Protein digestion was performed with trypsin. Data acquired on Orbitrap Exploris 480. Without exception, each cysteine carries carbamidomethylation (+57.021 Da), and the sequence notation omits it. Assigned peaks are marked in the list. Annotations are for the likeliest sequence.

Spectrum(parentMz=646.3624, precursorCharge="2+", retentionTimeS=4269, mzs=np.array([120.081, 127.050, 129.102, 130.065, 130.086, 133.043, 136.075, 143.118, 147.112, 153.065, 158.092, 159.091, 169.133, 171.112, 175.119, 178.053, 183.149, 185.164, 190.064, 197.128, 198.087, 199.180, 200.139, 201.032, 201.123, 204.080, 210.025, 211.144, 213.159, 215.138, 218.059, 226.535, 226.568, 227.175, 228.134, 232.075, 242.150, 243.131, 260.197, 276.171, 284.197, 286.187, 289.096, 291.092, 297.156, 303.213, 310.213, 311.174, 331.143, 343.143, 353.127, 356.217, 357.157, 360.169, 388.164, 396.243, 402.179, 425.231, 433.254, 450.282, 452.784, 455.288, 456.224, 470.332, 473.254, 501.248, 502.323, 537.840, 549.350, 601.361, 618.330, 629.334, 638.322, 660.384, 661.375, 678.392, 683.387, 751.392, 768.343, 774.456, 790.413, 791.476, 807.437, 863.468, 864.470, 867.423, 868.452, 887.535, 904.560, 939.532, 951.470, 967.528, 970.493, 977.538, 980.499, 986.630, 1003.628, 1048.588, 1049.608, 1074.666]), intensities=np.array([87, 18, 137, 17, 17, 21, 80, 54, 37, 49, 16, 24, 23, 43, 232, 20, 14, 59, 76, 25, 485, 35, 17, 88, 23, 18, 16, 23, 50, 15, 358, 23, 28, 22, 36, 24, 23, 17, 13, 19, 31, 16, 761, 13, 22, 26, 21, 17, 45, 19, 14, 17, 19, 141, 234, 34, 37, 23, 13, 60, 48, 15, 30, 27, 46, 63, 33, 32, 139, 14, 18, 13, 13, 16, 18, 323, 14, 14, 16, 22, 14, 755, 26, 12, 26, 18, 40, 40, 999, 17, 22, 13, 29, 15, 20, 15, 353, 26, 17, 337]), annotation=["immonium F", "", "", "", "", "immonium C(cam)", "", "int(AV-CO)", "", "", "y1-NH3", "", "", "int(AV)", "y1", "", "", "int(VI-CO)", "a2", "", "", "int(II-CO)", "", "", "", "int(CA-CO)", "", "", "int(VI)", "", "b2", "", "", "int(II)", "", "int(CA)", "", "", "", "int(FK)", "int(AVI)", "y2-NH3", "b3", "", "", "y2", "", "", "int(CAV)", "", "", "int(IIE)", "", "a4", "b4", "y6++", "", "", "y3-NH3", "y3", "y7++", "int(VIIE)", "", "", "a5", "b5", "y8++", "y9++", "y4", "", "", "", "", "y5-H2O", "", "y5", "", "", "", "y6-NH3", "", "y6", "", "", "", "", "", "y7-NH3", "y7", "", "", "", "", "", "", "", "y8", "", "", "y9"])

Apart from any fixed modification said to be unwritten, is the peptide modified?
No modification to report.

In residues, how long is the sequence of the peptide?
Its length is 11 residues.

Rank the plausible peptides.
GCAVIIEVFKR
Posterior probability: 0.99

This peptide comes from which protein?
Peptidase family protein (Ferpe_1936, H9UEP2), residues 173 to 183.

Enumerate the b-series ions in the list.
b2, b3, b4 and b5.

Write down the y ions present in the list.
y1, y2, y3, y4, y5, y6, y7, y8 and y9.